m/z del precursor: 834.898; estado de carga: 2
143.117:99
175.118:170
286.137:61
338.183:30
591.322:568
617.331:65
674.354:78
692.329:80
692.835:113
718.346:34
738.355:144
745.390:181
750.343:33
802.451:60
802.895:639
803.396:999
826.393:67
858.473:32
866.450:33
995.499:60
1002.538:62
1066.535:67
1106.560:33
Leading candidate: GIDTSEAEKM[+15.9949]PGVYR (confidence 0.99)
Mods: oxidation on M10; Monoisotopic mass: 1667.7825 Da; Matched intensity: 88%; Backbone bonds with an ion: 8 of 14; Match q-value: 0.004; Residues the ladder does not order: G1-D3, T4-E6, P11-V13
Peaks accounted for: 143.117 -> a2, 175.118 -> y1, 286.137 -> b3, 338.183 -> y2, 591.322 -> y5, 674.354 -> y6-CH4SO, 692.329 -> y12++, 692.835 -> y12++ iso1, 738.355 -> y6, 802.451 -> y7-CH4SO, 802.895 -> p-CH4SO++, 803.396 -> p-CH4SO++ iso1, 866.450 -> y7, 995.499 -> y8, 1002.538 -> y9-CH4SO, 1066.535 -> y9

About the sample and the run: The peptides result from digestion with trypsin. Instrument = Q Exactive.